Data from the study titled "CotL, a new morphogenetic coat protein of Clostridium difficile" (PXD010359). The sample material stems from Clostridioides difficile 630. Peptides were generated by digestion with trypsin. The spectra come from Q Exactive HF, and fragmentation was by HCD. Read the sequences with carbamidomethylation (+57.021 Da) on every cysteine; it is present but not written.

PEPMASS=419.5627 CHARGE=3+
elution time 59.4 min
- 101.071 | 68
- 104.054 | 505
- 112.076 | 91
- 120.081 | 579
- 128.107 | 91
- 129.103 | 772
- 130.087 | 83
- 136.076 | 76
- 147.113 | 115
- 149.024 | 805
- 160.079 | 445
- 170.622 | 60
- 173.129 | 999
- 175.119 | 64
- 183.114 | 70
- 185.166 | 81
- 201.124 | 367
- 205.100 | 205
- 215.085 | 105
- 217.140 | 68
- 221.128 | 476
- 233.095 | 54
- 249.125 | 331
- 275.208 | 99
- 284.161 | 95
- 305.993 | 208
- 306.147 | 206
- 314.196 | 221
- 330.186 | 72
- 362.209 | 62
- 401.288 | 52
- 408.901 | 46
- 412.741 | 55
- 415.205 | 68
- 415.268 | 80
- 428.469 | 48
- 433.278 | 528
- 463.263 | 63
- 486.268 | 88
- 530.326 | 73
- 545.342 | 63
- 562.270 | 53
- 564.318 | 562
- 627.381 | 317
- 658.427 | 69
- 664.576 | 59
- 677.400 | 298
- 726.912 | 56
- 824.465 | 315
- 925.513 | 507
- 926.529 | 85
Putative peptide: MTVTFLMGTKK
Confidence in the match: high, 99%
Other candidates: none
Formula: C56H97N13O15S2
Protein: 4-hydroxybutyrate CoA transferase (cat2, Q185L2)
Organism: Clostridioides difficile
Peak labels:
- 101.071 | 68 = unassigned
- 104.054 | 505 = M immonium
- 112.076 | 91 = unassigned
- 120.081 | 579 = F immonium
- 128.107 | 91 = unassigned
- 129.103 | 772 = y(1)-H2O
- 130.087 | 83 = y(1)-NH3
- 136.076 | 76 = unassigned
- 147.113 | 115 = y(1)
- 149.024 | 805 = unassigned
- 160.079 | 445 = unassigned
- 170.622 | 60 = unassigned
- 173.129 | 999 = unassigned
- 175.119 | 64 = unassigned
- 183.114 | 70 = unassigned
- 185.166 | 81 = unassigned
- 201.124 | 367 = unassigned
- 205.100 | 205 = a(2)
- 215.085 | 105 = b(2)-H2O
- 217.140 | 68 = y(4) 2+
- 221.128 | 476 = unassigned
- 233.095 | 54 = b(2)
- 249.125 | 331 = unassigned
- 275.208 | 99 = y(2)
- 284.161 | 95 = unassigned
- 305.993 | 208 = unassigned
- 306.147 | 206 = unassigned
- 314.196 | 221 = unassigned
- 330.186 | 72 = unassigned
- 362.209 | 62 = int TFL
- 401.288 | 52 = unassigned
- 408.901 | 46 = unassigned
- 412.741 | 55 = y(7) 2+
- 415.205 | 68 = b(4)-H2O
- 415.268 | 80 = y(4)-H2O
- 428.469 | 48 = unassigned
- 433.278 | 528 = y(4)
- 463.263 | 63 = y(8) 2+
- 486.268 | 88 = unassigned
- 530.326 | 73 = unassigned
- 545.342 | 63 = unassigned
- 562.270 | 53 = b(5)-H2O
- 564.318 | 562 = y(5)
- 627.381 | 317 = unassigned
- 658.427 | 69 = unassigned
- 664.576 | 59 = unassigned
- 677.400 | 298 = y(6)
- 726.912 | 56 = unassigned
- 824.465 | 315 = y(7)
- 925.513 | 507 = y(8)
- 926.529 | 85 = unassigned